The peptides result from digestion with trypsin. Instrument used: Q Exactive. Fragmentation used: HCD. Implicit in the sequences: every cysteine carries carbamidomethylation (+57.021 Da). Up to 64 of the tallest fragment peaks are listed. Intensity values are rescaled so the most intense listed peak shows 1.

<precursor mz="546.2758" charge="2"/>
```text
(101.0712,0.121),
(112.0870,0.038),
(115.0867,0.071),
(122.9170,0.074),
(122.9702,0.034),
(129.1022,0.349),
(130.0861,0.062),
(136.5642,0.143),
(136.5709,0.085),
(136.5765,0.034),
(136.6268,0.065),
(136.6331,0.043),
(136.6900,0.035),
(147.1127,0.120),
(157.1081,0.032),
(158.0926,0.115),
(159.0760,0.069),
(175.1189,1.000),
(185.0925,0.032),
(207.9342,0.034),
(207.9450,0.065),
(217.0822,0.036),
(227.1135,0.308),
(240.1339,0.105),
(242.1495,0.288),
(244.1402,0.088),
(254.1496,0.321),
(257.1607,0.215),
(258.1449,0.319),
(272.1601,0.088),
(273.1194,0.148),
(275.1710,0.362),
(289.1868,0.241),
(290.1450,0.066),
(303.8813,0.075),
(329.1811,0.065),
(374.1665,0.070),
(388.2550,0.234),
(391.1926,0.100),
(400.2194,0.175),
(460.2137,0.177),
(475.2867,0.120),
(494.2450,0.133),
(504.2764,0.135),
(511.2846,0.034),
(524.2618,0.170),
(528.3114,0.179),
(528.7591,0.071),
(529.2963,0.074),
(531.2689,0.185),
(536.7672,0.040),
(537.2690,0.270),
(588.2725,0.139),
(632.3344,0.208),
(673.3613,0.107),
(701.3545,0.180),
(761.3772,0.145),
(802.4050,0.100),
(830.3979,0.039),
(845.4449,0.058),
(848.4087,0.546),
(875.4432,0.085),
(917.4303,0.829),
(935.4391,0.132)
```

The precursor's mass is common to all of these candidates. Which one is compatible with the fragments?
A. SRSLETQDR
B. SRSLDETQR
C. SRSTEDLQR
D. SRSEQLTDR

Candidate D: SRSEQLTDR. Compare the matched b and y ions: 7 for A, 5 for B, 5 for C and 13 for D.

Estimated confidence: very high
Labelled peaks:
m/z 101.07: Imm-Q
m/z 112.09: Imm-R-NH3
m/z 157.11: y1-H2O
m/z 158.09: y1-NH3
m/z 175.12: y1
m/z 217.08: int. SE
m/z 227.11: b2-NH3
m/z 242.15: int. QL
m/z 244.14: b2
m/z 273.12: y2-NH3
m/z 290.15: y2
m/z 374.17: y3-NH3
m/z 391.19: y3
m/z 460.21: b4
m/z 494.25: y8-NH3(2+)
m/z 504.28: y4
m/z 537.27: p-H2O(2+)
m/z 588.27: b5
m/z 632.33: y5
m/z 673.36: a6
m/z 701.35: b6
m/z 761.38: y6
m/z 802.41: b7
m/z 830.40: y7-H2O
m/z 848.41: y7
m/z 917.43: b8